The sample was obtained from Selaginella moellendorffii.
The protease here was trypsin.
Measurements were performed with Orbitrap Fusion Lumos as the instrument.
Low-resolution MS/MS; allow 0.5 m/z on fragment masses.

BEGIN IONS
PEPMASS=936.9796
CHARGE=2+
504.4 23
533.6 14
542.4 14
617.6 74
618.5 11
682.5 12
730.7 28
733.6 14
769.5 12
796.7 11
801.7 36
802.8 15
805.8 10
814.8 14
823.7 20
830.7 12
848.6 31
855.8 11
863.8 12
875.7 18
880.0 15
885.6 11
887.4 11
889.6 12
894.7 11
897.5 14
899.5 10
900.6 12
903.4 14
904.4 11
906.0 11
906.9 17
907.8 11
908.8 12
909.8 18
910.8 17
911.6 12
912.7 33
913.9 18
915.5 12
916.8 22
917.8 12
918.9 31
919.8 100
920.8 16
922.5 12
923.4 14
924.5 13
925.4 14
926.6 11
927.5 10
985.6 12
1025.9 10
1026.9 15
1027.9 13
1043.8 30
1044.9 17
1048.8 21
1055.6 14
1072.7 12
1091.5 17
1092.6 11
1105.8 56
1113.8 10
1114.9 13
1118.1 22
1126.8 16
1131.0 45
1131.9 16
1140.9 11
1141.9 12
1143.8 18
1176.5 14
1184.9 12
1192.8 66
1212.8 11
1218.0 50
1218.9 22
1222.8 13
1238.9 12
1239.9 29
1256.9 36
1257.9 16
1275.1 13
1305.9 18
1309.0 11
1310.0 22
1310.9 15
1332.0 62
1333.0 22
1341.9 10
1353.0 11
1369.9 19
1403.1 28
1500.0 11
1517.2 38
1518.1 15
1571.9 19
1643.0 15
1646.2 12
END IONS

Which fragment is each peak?
504.4 (y4) | 617.6 (y5) | 730.7 (y6) | 801.7 (y7) | 1043.8 (y9) | 1131.0 (y10) | 1218.0 (y11) | 1332.0 (y12) | 1403.1 (y13) | 1517.2 (y14) | 1646.2 (y15) | 823.7 (y15++) | 542.4 (b5) | 830.7 (b8) | 1072.7 (b10) | 1143.8 (b11) | 1256.9 (b12) | 1369.9 (b13) | 1113.8 (y10-NH3) | 1500.0 (y14-NH3) | 1126.8 (b11-NH3) | 1238.9 (b12-H2O) | 618.5 (y5 isotope) | 802.8 (y7 isotope) | 1044.9 (y9 isotope) | 1131.9 (y10 isotope) | 1218.9 (y11 isotope) | 1257.9 (b12 isotope) | 1333.0 (y12 isotope) | 1518.1 (y14 isotope)

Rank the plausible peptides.
NLENANSSLEAIIEDLK
Assignment confidence: 99%

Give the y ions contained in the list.
y4, y5, y6, y7, y9, y10, y11, y12, y13, y14 and y15.

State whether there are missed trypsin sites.
No missed sites.

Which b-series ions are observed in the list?
b5, b8, b10, b11, b12 and b13.

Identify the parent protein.
Prefoldin subunit 3 (SELMODRAFT_234719, D8SPE1), residues 141 to 157 (not unique: other genes encoding it, 1).